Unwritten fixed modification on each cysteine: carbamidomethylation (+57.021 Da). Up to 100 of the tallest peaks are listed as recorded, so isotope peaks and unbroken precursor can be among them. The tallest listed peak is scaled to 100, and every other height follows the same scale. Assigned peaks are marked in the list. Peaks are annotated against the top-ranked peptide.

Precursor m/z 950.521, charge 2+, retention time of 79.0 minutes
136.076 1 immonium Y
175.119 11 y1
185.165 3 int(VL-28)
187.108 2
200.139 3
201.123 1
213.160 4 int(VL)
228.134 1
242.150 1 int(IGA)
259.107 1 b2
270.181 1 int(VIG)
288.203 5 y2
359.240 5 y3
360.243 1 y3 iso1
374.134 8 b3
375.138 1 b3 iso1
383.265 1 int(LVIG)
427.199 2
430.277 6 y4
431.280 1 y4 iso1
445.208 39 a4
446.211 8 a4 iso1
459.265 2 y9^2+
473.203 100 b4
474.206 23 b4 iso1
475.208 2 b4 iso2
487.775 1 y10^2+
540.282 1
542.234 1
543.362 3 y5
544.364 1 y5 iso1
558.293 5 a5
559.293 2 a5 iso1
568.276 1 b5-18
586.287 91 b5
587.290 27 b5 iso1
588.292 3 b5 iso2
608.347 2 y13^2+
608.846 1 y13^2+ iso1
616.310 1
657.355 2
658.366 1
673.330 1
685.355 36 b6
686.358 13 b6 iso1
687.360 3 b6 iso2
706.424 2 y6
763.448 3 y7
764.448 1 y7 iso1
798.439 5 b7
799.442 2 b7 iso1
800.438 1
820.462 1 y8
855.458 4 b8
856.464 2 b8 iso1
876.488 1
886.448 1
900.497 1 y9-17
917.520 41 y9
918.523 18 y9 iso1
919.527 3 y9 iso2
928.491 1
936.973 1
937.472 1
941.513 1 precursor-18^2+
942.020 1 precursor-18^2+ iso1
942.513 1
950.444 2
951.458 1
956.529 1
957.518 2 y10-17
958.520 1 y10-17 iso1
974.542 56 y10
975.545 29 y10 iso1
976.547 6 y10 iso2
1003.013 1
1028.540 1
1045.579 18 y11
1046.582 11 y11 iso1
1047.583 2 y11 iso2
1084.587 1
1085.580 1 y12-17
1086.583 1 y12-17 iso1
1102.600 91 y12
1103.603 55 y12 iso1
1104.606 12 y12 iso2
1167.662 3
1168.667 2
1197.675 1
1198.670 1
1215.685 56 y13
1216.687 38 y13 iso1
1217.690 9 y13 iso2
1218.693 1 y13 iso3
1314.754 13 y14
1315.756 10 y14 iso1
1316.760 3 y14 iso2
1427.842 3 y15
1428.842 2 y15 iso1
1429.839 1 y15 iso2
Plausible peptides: {"[Gln->pyro-Glu]-QFDVLVIGAGPGGYIAAIR": 0.99}
Modified residues: cyclisation to pyroglutamate on the N-terminus
Formula: C89H138N22O24
Monoisotopic mass: 1899.0254 Da
Bond coverage: 17 of 18
Observed mass: 1899.027 Da
Order not fixed by the main ion series: Q1-F2

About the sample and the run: Species sampled: Cupriavidus necator H16. Recorded for this sample: strain: H16 (DSM 428); genome: GCA_000009285.2; material: whole cells; setting: chemostat steady state; medium: minimal medium, ammonium limitation (fructose carbon source); dilution rate: 0.25 per hour. Proteins were digested with trypsin. MS2 spectra: HCD, acquired on Q Exactive HF.